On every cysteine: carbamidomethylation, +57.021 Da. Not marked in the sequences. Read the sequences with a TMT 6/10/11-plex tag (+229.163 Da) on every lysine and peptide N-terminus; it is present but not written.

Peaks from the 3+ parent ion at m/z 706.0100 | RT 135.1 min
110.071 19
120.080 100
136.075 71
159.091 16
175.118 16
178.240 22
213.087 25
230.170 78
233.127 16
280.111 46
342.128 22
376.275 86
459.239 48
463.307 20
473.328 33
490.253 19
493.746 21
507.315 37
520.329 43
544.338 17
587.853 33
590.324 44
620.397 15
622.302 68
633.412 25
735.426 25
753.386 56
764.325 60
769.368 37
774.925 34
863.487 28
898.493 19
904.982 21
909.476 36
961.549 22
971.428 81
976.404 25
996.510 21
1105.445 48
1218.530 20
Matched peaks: y1+ +K at 376.275, y2+ +M at 507.315, y3+ +I at 620.397, y4+ +D at 735.426, y5+ +Y at 898.493, b2+ +ME at 490.253, b4+ +NC at 764.325, b6+ +PD at 976.404, b7+ +E at 1105.445, b8+ +L at 1218.530, int(PDE) at 342.128, imm(Y) at 136.075, intact tag at 230.170
Ranking: {"MENCPDELYDIMK": "99%"}
Mods: only the fixed ones
Chemical formula: C85[13C]8H148N18[15N]2O29S3
Precursor mass error: -0.5 ppm
Intensity explained: 35%
Bonds covered: 9 of 12
Observed mass: 2115.008 Da
Residues the ladder does not order: M1-E2, N3-C4, P5-D6

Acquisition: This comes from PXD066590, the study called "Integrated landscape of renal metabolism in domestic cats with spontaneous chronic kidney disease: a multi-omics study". This one is from Felis catus. Experimental condition: material: kidney cortex. The digest was prepared with trypsin. Measurements were performed with Orbitrap Fusion Lumos as the instrument.